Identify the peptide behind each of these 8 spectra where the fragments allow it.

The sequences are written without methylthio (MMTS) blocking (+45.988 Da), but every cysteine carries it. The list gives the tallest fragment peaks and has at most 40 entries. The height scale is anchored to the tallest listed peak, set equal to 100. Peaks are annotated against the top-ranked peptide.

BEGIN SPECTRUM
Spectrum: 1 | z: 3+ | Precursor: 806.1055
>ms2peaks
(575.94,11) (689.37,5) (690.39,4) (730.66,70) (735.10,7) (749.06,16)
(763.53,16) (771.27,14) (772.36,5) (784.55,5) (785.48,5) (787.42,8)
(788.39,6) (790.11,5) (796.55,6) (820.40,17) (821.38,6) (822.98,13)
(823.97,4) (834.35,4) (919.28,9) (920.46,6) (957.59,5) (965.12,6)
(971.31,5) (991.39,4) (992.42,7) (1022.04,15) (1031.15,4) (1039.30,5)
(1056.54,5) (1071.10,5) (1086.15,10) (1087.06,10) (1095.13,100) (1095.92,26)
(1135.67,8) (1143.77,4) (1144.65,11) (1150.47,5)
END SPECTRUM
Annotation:
y9++	575.94
y16++	965.12
y18++	1095.13
y18+++	730.66
y19++	1144.65
y19+++	763.53
b17++	1022.04
b18++	1071.10
y18-H2O++	1086.15
Peptide: KVPYPVDRPVDRPYPVYVEK (probable, 85%) or none of these (unlikely, 15%)
Molecular formula: C114H174N28O30
Intensity explained: 51%
Residues whose order the peaks leave open: P3-Y4, P5-D11, R12-Y17, E19-K20

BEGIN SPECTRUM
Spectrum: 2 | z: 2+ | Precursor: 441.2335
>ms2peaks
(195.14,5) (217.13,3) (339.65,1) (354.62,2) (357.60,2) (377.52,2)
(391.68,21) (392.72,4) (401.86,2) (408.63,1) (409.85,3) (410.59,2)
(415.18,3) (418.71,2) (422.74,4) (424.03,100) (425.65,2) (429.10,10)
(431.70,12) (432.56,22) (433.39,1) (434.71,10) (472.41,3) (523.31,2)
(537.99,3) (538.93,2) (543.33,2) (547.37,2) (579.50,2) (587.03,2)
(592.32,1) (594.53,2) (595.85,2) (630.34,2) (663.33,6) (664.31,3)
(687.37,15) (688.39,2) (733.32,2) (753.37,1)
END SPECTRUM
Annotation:
y4+	472.41
y6+	630.34
y7+	687.37
b2+	195.14
precursor-H2O++	432.56
y7+ isotope	688.39
Peptide: GHGSAPISR (likely, 75%) or none of these (unlikely, 25%)

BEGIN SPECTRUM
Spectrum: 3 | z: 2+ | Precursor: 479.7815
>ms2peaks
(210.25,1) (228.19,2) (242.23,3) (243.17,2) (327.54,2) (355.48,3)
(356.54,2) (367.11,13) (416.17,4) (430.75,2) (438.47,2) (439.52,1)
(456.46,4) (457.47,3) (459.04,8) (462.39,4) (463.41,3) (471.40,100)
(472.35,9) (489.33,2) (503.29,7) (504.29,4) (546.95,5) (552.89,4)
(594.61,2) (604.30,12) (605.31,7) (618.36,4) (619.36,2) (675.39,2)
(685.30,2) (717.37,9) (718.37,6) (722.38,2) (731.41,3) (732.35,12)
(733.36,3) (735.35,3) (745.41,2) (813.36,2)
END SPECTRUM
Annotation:
y5+	503.29
y6+	604.30
y7+	717.37
b3+	242.23
b5+	456.46
Peptide: AGILTPGTTK (likely, 75%) or none of these (unlikely, 25%)

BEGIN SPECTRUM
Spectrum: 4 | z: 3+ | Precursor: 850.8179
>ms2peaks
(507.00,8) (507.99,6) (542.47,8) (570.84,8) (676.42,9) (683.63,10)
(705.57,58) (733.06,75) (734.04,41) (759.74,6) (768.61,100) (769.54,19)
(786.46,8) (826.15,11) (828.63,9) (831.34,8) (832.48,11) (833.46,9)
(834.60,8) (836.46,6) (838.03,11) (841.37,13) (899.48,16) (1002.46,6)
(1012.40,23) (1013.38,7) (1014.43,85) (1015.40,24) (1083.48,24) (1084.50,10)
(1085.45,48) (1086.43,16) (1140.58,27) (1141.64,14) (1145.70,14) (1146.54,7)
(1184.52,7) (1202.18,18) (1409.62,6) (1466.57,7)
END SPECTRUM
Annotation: -
Peptide: no confident match

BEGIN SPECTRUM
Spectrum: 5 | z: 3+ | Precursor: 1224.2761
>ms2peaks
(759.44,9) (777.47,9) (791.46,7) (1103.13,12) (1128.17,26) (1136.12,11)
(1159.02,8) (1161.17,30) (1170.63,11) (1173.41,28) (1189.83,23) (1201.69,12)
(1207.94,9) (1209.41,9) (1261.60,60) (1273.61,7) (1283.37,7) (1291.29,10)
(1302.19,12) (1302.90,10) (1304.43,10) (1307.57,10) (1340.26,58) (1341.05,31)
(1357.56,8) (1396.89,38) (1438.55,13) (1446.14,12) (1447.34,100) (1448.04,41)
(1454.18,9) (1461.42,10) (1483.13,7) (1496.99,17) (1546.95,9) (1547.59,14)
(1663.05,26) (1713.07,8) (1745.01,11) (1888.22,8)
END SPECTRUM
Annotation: -
Peptide: unidentified

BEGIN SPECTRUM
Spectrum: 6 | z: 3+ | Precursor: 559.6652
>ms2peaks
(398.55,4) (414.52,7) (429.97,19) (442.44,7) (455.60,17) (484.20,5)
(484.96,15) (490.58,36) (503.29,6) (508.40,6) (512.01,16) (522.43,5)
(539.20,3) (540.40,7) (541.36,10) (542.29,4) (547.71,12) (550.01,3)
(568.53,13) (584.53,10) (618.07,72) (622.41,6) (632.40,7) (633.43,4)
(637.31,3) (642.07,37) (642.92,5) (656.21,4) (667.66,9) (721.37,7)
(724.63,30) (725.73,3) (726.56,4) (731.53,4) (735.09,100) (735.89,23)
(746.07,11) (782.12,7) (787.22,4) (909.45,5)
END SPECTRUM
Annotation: -
Peptide: not identified

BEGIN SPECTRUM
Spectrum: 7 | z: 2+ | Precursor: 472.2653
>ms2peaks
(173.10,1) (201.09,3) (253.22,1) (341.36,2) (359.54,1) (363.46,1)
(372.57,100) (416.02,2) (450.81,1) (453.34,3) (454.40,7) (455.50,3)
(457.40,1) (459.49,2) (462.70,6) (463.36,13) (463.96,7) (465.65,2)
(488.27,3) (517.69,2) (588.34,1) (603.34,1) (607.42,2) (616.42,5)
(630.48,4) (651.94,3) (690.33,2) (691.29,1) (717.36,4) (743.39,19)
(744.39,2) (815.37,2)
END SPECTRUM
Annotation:
y4+	488.27
y7+	743.39
y7++	372.57
b2+	201.09
precursor-H2O++	463.36
y7+ isotope	744.39
Peptide: LSPGTFPPK (possible, 45%) or none of these (possible, 55%)

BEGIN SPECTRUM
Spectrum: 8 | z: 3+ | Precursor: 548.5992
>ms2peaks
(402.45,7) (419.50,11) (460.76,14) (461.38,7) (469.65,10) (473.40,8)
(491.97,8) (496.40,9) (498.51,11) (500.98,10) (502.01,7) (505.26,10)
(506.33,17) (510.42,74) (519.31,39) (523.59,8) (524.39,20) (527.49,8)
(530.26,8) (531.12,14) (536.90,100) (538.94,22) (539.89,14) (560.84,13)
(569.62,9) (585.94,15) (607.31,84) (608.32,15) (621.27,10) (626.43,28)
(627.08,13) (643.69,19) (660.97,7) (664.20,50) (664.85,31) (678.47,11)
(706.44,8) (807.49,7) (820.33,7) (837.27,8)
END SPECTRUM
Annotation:
y4+	506.33
y5+	607.31
y6+	706.44
y7+	807.49
b7+	837.27
b8++	469.65
b9++	519.31
b7-NH3+	820.33
b9-H2O++	510.42
b12-H2O++	660.97
b7++ or y3+	419.50
y5+ isotope	608.32
Peptide: YYHSSAQTVTSLMR (likely, 80%) or none of these (unlikely, 20%)

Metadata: The sample material stems from Bemisia tabaci. Conditions of this sample: material: whole adult insects; medium: cotton seedlings. The enzyme used for digestion was trypsin. Tandem mass spectra were obtained on LTQ Orbitrap Velos. Fragment tolerance: 0.5 m/z.